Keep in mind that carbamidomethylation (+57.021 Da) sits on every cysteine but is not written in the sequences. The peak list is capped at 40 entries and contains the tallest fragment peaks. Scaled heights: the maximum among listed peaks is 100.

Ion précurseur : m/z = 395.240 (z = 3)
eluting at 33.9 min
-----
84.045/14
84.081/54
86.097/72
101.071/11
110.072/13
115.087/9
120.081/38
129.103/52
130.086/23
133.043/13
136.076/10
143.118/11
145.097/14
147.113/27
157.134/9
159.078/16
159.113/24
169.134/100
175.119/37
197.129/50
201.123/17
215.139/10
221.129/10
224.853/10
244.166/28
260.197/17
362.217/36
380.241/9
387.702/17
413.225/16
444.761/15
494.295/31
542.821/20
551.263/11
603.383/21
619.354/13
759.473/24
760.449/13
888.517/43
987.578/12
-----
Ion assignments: [(84.05, "immonium E-H2O"), (84.08, "immonium K-NH3"), (86.10, "immonium L/I"), (129.10, "y1-H2O+"), (130.09, "y1-NH3+"), (147.11, "y1+"), (169.13, "a2+"), (197.13, "b2+"), (215.14, "internal-TL"), (260.20, "y2+"), (362.22, "y9+++"), (380.24, "y6++"), (444.76, "y7++"), (494.30, "y8++"), (542.82, "y9++"), (759.47, "y6+"), (888.52, "y7+"), (987.58, "y8+")]
Putative IDs:
1. VPVETLRELK | very high
Molecular formula: C53H94N14O16
Monoisotopic mass: 1182.6972 Da
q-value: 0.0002
Protein's organism: Streptomyces peucetius
Order not shown by the fragments: T5-E8

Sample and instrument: The analysed material came from Streptomyces peucetius subsp. caesius. Cleaved with trypsin. The mass spectrometer used was Q Exactive HF, with HCD as the fragmentation method.